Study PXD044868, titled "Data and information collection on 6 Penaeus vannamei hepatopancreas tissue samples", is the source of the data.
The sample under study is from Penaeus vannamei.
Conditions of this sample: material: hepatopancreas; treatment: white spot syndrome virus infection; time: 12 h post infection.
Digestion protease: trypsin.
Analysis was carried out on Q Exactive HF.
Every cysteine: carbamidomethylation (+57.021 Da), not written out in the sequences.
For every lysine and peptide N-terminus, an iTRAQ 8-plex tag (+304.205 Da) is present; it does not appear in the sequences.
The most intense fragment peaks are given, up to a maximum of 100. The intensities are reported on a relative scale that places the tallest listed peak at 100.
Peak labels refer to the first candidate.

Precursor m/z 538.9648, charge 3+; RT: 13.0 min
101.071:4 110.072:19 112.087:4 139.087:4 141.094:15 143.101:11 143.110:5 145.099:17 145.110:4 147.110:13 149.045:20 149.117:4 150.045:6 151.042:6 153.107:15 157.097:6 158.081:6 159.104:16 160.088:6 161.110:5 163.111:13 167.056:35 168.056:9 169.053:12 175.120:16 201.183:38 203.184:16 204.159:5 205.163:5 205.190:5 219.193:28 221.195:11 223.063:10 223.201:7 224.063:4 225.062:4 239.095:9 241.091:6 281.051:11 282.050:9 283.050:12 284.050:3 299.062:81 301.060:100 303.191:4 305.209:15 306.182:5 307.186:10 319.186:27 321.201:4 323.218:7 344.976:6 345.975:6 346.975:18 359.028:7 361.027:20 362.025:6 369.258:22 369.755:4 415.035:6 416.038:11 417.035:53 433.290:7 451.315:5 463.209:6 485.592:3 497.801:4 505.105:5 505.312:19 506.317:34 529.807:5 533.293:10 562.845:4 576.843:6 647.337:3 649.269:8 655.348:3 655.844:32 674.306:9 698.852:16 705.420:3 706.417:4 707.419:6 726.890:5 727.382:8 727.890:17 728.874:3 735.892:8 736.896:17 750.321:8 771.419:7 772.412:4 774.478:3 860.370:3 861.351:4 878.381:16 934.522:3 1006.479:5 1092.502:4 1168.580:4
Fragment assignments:
  101.071 Q immonium
  112.087 R-NH3 immonium
  175.120 y1
  369.258 b1++
  433.290 b2++
  463.209 y3
  533.293 p-NH3+++
  576.843 b5++
  649.269 y5
  750.321 y6
  860.370 y7-H2O
  861.351 y7-NH3
  878.381 y7
Best hit: KQTGECQR
Posterior probability: 65%
Neutral mass: 1613.873 Da